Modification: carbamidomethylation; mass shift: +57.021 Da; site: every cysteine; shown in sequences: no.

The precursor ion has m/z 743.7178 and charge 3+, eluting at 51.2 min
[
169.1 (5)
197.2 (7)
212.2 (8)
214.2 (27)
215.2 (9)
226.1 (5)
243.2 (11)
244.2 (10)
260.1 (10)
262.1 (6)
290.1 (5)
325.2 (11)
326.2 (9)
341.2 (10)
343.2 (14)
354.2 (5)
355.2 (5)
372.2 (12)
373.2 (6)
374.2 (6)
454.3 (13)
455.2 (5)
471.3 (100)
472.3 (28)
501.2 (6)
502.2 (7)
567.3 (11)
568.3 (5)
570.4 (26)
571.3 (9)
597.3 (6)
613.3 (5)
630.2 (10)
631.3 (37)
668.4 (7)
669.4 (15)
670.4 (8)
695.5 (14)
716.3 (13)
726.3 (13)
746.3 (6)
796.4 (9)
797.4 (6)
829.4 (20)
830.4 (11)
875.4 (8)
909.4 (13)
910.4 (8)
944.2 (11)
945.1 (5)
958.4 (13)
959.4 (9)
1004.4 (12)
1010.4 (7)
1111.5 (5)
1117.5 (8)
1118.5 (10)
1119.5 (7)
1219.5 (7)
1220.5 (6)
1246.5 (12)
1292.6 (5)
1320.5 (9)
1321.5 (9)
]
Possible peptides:
  VNEPDKLITTCECVVPNLK (99%)
Elemental formula: C95H161N25O32S2 | Precursor mass error: +6.0 ppm | Bond coverage: 13 of 18 | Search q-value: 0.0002 | Protein: Titin (TTN, Q8WZ42) | Location: 16681-16699 | Observed mass: 2228.132 Da
Assigned peaks:
y4 471.3
y4 iso1 472.3
b2 214.2
y5 570.4
y7 829.4
y6 669.4
b3 343.2
y4-NH3 454.3
y8 958.4
b8 909.4
y16++ 944.2
y2-NH3 243.2
y9 1118.5
y2 260.1
b7 796.4
y11 iso1 1321.5
y5 iso1 571.3
y8 iso1 959.4
y11 1320.5
b8 iso1 910.4
y6 iso1 670.4
y10 1219.5
y9 iso1 1119.5
b9 1010.4
b7 iso1 797.4
y15+++ 597.3
y10 iso1 1220.5
b10 1111.5

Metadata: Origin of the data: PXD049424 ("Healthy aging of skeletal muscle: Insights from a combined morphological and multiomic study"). Derived from Homo sapiens. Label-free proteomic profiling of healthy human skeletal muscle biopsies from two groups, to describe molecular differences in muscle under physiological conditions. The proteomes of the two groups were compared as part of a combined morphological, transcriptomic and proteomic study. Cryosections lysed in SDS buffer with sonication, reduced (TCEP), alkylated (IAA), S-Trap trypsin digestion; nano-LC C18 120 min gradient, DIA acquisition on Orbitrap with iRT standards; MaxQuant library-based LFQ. The peptides come from proteins digested with trypsin. Note that the data were acquired on Orbitrap Fusion Lumos with HCD fragmentation. Expect fragment mass errors of up to 0.5 m/z.